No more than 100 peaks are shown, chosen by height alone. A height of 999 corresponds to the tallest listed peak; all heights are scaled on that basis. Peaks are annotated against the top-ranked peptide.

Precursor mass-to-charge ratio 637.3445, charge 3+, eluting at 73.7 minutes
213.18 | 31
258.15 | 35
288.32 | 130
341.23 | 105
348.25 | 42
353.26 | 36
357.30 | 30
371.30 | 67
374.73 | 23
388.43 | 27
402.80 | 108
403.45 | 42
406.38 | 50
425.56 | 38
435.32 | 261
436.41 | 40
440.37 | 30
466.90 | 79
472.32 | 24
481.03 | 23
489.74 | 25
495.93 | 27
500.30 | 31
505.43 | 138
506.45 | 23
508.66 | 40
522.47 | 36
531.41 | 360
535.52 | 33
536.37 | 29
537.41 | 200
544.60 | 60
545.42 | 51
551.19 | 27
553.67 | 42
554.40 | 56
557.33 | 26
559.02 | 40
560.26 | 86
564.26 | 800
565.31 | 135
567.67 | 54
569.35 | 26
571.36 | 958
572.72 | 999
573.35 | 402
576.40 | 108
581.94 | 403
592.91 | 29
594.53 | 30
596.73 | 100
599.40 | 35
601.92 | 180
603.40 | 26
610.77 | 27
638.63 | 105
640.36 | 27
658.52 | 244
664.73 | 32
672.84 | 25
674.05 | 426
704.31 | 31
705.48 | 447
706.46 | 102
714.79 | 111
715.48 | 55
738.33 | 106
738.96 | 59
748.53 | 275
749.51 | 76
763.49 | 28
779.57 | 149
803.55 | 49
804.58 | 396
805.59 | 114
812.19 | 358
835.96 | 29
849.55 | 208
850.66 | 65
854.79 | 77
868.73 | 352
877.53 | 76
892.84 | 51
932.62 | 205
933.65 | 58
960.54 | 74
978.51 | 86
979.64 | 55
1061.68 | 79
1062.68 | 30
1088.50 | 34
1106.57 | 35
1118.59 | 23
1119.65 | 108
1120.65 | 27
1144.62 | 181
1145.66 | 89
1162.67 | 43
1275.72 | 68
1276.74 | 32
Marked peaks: 288.32 -> y2; 402.80 -> b5(2+); 406.38 -> b1; 435.32 -> y3; 436.41 -> y3 13C; 505.43 -> b2; 506.45 -> b2 13C; 531.41 -> b7(2+); 564.26 -> y4; 565.31 -> y4 13C; 576.40 -> b3; 581.94 -> b8(2+); 603.40 -> y10(2+); 674.05 -> b10(2+); 705.48 -> b4; 706.46 -> b4 13C; 738.33 -> b11(2+); 748.53 -> y6; 749.51 -> y6 13C; 804.58 -> b5; 805.59 -> b5 13C; 812.19 -> b12(2+); 849.55 -> y7; 850.66 -> y7 13C; 868.73 -> b13(2+); 932.62 -> b6; 933.65 -> b6 13C; 978.51 -> y8; 979.64 -> y8 13C; 1061.68 -> b7; 1062.68 -> b7 13C; 1106.57 -> y9; 1144.62 -> b8-H2O; 1145.66 -> b8-H2O 13C; 1162.67 -> b8; 1275.72 -> b9; 1276.74 -> b9 13C
Proposed sequence: (itraq8)-TVAEVQETLAEM(ox)IR, probability 0.99
Theoretical neutral mass: 1909.0133 Da | Precursor error: -0.9 ppm | Source protein: Gem-associated protein 5 (Gemin5, D3ZGD0) | Observed mass: 1909.012 Da

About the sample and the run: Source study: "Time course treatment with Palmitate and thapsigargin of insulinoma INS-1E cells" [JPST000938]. organism=Rattus rattus. Sample conditions: material: INS-1E insulinoma cells; strain: INS-1E. Proteolysis was carried out with trypsin. Instrument and fragmentation method: LTQ Orbitrap Velos, CID. Fragment masses are of low resolution, good to about 0.5 m/z.